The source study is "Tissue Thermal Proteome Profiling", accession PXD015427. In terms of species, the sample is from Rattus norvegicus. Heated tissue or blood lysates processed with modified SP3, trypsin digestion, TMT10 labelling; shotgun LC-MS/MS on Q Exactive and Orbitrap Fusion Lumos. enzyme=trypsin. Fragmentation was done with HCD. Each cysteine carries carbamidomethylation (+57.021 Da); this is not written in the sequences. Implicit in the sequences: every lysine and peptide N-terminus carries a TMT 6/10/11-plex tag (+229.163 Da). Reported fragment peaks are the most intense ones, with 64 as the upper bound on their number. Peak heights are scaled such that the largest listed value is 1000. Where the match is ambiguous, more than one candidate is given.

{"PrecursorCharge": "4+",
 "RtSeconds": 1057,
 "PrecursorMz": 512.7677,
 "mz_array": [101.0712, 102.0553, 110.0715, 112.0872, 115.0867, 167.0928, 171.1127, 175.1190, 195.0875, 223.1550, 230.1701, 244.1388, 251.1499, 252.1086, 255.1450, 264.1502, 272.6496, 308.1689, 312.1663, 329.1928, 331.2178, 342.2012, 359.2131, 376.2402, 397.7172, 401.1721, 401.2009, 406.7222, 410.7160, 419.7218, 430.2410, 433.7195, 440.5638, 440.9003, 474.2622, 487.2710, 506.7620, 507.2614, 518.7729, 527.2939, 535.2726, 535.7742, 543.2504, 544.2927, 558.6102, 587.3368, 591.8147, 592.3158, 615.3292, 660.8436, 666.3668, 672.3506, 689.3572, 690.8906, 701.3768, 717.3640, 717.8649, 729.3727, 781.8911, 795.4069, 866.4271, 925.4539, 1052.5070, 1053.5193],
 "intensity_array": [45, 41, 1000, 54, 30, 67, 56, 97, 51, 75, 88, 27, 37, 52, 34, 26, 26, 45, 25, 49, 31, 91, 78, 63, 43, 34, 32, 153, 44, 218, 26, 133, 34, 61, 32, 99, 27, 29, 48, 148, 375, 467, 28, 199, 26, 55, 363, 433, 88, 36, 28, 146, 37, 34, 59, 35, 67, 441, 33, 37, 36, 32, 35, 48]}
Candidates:
  EQGAGGHLGAEERPTGPR (confidence 99%)
Modified residues: only the fixed ones
Calculated monoisotopic mass: 2047.0398 Da
Precursor mass error: +0.9 ppm
Explained intensity: 86%
Protein match: Protein 4.1 (Epb41, A6ISR5)
Protein's organism: Rattus norvegicus
Precursor neutral mass: 2047.042 Da
What each peak is: {"101.0712": "immonium Q", "102.0553": "immonium E", "110.0715": "immonium H", "112.0872": "immonium R-NH3", "167.0928": "GH-CO internal", "171.1127": "LG internal", "175.1190": "y1", "195.0875": "GH internal", "223.1550": "HL-CO internal", "230.1701": "whole tag", "251.1499": "HL internal", "252.1086": "GGH internal", "255.1450": "y2-NH3", "264.1502": "y5(2+)", "308.1689": "GHL internal", "312.1663": "y3-NH3", "329.1928": "y3", "331.2178": "a1", "342.2012": "y6(2+)", "359.2131": "b1", "397.7172": "y7-H2O(2+)", "406.7222": "y7(2+)", "430.2410": "y4", "433.7195": "b7(2+)", "440.5638": "y12(3+)", "487.2710": "b2", "506.7620": "y9(2+)", "507.2614": "y9(2+) 13C", "518.7729": "b9(2+)", "527.2939": "y5", "535.2726": "y10(2+)", "535.7742": "y10(2+) 13C", "544.2927": "b3", "587.3368": "a4", "591.8147": "y11(2+)", "592.3158": "y11(2+) 13C", "615.3292": "b4", "666.3668": "y6-NH3", "672.3506": "b5", "701.3768": "a6", "717.3640": "y14(2+)", "729.3727": "b6", "795.4069": "y7-NH3", "866.4271": "b7", "1052.5070": "y10-NH3"}